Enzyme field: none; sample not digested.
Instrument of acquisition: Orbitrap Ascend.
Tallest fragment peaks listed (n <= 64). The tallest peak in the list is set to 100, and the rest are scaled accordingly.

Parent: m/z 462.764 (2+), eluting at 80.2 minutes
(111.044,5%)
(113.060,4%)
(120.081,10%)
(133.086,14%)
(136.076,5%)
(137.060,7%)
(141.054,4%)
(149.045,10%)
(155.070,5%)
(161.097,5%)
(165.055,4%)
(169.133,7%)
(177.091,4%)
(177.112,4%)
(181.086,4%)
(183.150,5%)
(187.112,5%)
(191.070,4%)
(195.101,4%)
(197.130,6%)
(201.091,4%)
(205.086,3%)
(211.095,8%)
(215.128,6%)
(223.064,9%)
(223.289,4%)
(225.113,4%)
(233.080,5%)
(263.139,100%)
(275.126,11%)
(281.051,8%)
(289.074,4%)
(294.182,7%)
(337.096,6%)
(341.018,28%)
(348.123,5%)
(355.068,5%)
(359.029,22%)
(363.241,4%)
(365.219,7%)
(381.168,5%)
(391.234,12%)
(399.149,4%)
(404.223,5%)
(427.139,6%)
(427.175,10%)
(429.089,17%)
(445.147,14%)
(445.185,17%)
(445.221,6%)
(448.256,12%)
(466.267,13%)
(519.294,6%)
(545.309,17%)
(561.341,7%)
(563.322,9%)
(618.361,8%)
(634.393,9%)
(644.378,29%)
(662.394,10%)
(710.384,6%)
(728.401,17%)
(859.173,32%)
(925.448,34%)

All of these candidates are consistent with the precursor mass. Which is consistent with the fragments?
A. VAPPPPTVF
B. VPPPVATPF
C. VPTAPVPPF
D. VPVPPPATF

Which one? B, VPPPVATPF.

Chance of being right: 0.99
Peak labels:
120.081  F immonium
169.133  a_2
197.130  b_2
263.139  y_2
294.182  b_3
363.241  a_4
365.219  internal PPVA
391.234  b_4
466.267  internal PPVAT
561.341  b_6
563.322  internal PPPVAT
634.393  a_7
644.378  b_7-H2O
662.394  b_7
710.384  y_7-H2O
728.401  y_7